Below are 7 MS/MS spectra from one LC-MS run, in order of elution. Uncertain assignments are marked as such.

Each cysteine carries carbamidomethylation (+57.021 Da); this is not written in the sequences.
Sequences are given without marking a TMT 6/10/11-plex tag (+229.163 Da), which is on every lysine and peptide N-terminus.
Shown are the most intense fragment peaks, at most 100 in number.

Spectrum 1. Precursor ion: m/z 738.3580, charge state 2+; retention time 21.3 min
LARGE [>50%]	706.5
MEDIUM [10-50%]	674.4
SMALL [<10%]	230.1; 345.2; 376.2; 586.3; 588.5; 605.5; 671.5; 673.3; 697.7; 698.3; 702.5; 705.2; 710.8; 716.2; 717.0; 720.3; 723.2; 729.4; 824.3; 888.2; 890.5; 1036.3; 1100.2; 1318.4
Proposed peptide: DQDM(+15.99)YSDK, very likely
Modifications: oxidation on M4 | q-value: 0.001 | Order not shown by the fragments: D1-D3, M4-D7
Labelled peaks: 376.2 y1, 588.5 b3, 729.4 p-H2O++, 888.2 y5, 1100.2 b7

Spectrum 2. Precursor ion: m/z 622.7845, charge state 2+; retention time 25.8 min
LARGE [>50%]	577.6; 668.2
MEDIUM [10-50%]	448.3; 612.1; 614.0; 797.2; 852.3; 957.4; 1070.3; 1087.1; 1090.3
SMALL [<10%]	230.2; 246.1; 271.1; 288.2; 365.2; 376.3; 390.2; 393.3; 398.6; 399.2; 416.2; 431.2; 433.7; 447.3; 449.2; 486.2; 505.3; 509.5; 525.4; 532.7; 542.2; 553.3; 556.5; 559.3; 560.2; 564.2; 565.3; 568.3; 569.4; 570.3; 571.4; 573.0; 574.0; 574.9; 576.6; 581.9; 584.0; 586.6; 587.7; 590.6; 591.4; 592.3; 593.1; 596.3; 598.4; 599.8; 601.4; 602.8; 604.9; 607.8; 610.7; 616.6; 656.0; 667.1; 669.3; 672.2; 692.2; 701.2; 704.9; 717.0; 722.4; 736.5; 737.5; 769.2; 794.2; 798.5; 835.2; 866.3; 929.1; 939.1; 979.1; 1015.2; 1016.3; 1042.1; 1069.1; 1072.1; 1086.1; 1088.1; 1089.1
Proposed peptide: YCDECIR, near certain
Modifications: only the fixed ones | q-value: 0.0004 | Order not shown by the fragments: none
Labelled peaks: 365.2 a1, 393.3 b1, 448.3 y3, 449.2 y3 13C, 553.3 b2, 559.3 y4-H2O, 577.6 y4, 614.0 p-H2O++, 668.2 b3, 669.3 b3 13C, 692.2 y5, 797.2 b4, 852.3 y6, 957.4 b5, 1070.3 b6

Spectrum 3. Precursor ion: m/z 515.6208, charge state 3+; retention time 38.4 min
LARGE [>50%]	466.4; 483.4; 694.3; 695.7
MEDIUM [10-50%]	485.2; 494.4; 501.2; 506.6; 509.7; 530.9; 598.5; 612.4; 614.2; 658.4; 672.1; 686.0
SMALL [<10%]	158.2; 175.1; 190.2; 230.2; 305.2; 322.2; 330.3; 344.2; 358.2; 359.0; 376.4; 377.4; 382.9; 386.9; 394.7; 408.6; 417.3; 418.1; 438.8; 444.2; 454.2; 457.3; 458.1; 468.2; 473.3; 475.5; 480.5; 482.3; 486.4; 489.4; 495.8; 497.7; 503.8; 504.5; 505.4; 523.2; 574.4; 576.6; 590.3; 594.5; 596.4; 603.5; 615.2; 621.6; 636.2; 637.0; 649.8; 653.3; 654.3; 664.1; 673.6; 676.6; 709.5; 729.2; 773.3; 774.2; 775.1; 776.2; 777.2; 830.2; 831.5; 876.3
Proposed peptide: QKTDEYFR, near certain
Modifications: only the fixed ones | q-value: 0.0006 | Order not shown by the fragments: K2-D4
Labelled peaks: 175.1 y1, 305.2 y2-NH3, 358.2 b1, 359.0 b1 13C, 466.4 b4++, 485.2 y3, 486.4 y3 13C, 509.7 p-H2O+++, 530.9 b5++, 594.5 y7++, 612.4 b6++, 614.2 y4, 615.2 y4 13C, 686.0 b7++

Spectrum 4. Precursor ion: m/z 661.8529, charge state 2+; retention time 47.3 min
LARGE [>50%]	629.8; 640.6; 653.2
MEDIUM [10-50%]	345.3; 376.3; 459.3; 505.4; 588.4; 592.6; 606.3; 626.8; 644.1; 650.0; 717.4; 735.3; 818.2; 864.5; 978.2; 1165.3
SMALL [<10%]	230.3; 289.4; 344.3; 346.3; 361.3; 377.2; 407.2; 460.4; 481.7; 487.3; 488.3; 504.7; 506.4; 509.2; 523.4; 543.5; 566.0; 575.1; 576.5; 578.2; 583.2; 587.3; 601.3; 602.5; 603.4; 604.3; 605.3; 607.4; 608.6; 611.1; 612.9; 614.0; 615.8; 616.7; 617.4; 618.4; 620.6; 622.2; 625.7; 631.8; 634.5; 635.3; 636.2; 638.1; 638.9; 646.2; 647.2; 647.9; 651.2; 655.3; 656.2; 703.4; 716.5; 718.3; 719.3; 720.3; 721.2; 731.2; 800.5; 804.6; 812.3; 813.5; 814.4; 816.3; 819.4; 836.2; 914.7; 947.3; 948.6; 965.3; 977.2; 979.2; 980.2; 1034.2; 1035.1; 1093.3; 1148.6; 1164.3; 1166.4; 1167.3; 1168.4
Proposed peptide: NDFPDEK, near certain
Modifications: only the fixed ones | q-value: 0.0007 | Order not shown by the fragments: none
Labelled peaks: 344.3 b1, 376.3 y1, 377.2 y1 13C, 459.3 b2, 460.4 b2 13C, 487.3 y2-H2O, 505.4 y2, 506.4 y2 13C, 588.4 b3-H2O, 606.3 b3, 607.4 b3 13C, 653.2 p-H2O++, 703.4 b4, 717.4 y4, 718.3 y4 13C, 800.5 b5-H2O, 864.5 y5

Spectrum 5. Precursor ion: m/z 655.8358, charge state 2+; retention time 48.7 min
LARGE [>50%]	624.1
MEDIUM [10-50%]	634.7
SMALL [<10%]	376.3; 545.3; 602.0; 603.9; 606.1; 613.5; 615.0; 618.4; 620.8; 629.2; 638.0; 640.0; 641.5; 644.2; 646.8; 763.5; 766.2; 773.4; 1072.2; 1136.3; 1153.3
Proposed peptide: TTLPMTM(+15.99)DR, likely; or TTLPM(+15.99)TMDR, long shot
The peaks do not settle the modification site.
Labelled peaks, assuming the first: 545.3 b3, 624.1 b4-H2O, 646.8 p-H2O++, 773.4 b5

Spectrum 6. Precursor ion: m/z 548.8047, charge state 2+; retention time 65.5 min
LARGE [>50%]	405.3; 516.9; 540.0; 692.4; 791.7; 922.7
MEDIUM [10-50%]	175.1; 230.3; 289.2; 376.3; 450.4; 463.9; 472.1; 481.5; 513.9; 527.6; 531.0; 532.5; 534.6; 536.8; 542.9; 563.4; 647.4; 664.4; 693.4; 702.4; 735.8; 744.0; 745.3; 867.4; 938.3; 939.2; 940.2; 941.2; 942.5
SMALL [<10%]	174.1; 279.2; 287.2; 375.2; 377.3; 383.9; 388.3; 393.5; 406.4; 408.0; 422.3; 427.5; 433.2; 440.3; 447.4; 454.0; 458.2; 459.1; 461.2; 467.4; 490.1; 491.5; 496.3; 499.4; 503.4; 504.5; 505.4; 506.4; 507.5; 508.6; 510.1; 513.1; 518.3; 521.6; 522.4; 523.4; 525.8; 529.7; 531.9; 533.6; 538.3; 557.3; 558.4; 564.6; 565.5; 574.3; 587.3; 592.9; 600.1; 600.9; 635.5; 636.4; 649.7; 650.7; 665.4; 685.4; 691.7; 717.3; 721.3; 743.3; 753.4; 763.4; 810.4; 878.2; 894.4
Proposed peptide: GYIEVMR, near certain
Modifications: only the fixed ones | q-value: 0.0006 | Order not shown by the fragments: none
Labelled peaks: 175.1 y1, 287.2 b1, 289.2 y2-NH3, 405.3 y3, 406.4 y3 13C, 450.4 b2, 534.6 y4, 540.0 p-H2O++, 563.4 b3, 647.4 y5, 692.4 b4, 693.4 b4 13C, 791.7 b5, 810.4 y6, 922.7 b6

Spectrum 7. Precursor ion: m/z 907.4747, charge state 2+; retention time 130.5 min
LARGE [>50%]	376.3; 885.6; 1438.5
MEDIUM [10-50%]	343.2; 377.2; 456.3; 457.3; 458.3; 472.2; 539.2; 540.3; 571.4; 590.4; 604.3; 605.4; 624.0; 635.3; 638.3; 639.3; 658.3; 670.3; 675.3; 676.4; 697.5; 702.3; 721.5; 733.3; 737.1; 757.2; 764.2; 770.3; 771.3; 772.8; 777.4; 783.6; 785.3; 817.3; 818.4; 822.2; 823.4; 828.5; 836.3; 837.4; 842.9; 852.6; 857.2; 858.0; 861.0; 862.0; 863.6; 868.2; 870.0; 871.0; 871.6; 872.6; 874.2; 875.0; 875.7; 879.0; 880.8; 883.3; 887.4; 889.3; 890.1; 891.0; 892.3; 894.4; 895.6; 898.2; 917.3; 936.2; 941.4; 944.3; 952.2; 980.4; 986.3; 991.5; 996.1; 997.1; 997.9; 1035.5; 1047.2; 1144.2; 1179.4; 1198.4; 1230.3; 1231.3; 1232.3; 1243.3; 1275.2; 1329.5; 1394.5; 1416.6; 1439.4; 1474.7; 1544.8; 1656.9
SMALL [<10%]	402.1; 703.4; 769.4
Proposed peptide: LEVVSFCDSGDK, very likely
Modifications: only the fixed ones | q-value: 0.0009 | Order not shown by the fragments: F6-D8, S9-D11
Labelled peaks: 343.2 b1, 376.3 y1, 377.2 y1 13C, 472.2 b2, 571.4 b3, 635.3 y4, 670.3 b4, 733.3 y5-NH3, 757.2 b5, 898.2 p-H2O++, 1179.4 b8, 1438.5 b11, 1439.4 b11 13C

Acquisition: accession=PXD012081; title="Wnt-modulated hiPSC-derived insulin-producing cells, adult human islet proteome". Organism(s): Homo sapiens. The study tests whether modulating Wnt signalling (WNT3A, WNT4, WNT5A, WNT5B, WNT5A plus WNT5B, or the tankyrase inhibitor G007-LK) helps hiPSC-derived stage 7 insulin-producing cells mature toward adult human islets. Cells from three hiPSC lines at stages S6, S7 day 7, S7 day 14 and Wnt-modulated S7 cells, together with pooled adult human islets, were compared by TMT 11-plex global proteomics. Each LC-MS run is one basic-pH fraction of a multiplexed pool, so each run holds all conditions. Cells and islets lysed, FASP digestion, TMT 11-plex labelling, offline basic pH reversed-phase fractionation into 12 fractions; nanoLC (Accucore C18, 2.5 h gradient) on Orbitrap Fusion with multi-notch SPS-MS3 quantification. Proteins were subjected to digestion with trypsin. The spectra come from Orbitrap Fusion, and fragmentation was by CID. The fragment scans are low resolution (about ±0.5 m/z).